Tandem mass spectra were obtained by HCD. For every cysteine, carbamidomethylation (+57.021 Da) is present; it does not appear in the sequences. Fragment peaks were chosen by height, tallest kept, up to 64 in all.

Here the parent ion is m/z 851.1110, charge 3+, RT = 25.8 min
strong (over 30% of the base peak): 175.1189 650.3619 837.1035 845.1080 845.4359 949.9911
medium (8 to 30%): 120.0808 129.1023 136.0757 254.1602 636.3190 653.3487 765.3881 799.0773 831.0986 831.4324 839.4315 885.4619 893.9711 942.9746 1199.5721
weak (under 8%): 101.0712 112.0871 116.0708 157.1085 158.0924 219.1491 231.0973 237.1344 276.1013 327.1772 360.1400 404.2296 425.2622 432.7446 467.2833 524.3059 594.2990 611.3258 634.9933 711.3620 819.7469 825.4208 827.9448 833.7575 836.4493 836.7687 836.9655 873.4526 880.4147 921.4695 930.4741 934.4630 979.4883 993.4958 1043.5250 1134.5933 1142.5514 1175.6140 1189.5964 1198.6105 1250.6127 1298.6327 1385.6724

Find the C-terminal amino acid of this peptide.
That is arginine (R).

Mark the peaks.
175.1189  y1 +R
650.3619  y5
765.3881  y6 +D
880.4147  y7 +D
979.4883  y8 +V
1142.5514  y9 +Y
1199.5721  y10 +G
1298.6327  y11 +V
1385.6724  y12 +S
949.9911  y16^2
799.0773  y21^3
254.1602  b2 +RP
467.2833  b4 +GR
524.3059  b5 +G
653.3487  b6 +E
327.1772  b6^2
836.4493  b15^2
893.9711  b16^2 +D
157.1085  y1-H2O
158.0924  y1-NH3
404.2296  y3-NH3
1189.5964  y21-NH3^2
237.1344  b2-NH3
636.3190  b6-NH3
827.9448  b15-NH3^2
885.4619  b16-NH3^2
942.9746  b17-NH3^2
993.4958  b18-NH3^2
845.1080  precursor-H2O^3
845.4359  precursor-NH3^3
594.2990  internal-PGRGEP
101.0712  immonium Q
112.0871  immonium R-NH3
120.0808  immonium F
136.0757  immonium Y

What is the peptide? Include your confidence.
- RPGRGEPRFISVGYVDDTQFVR	98%